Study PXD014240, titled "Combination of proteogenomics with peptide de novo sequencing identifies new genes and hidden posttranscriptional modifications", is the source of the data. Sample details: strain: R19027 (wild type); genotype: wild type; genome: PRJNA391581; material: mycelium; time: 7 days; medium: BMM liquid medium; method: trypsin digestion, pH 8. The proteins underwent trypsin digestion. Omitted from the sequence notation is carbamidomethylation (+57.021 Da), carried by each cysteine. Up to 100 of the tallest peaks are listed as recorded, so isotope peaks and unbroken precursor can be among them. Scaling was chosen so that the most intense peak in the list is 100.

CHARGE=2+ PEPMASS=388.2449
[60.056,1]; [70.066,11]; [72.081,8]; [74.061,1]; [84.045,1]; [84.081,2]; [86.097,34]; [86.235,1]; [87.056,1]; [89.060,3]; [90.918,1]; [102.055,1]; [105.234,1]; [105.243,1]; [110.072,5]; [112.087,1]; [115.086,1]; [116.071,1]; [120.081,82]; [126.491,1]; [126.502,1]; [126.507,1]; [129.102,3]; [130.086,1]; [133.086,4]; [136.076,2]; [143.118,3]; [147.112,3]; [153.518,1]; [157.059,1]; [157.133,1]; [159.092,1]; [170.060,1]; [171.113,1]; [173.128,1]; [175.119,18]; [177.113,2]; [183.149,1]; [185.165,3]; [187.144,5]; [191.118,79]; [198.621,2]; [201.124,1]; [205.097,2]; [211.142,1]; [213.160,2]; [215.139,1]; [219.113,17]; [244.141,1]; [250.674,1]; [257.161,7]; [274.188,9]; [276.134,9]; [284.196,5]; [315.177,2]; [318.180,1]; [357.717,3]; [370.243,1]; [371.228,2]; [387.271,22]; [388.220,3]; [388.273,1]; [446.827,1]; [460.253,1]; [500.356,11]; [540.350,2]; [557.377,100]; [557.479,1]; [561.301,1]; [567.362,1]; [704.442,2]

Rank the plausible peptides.
AFGLLVR
Assignment confidence: 0.99

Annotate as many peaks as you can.
imm V: 72.081
imm L/I: 86.097
imm R-17: 112.087
imm F: 120.081
internal-GL-28: 143.118
internal-GL: 171.113
y1: 175.119
internal-LV-28: 185.165
a2: 191.118
internal-FG: 205.097
internal-LV: 213.160
b2: 219.113
y2-17: 257.161
y2: 274.188
b3: 276.134
internal-GLL: 284.196
internal-FGL: 318.180
y3-17: 370.243
y4: 500.356
y5-17: 540.350
y5: 557.377
y6: 704.442

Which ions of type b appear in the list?
b2 and b3.

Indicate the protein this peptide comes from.
Uncharacterized protein (SMACR_01689, A0A8S9A5I1), residues 179 to 185.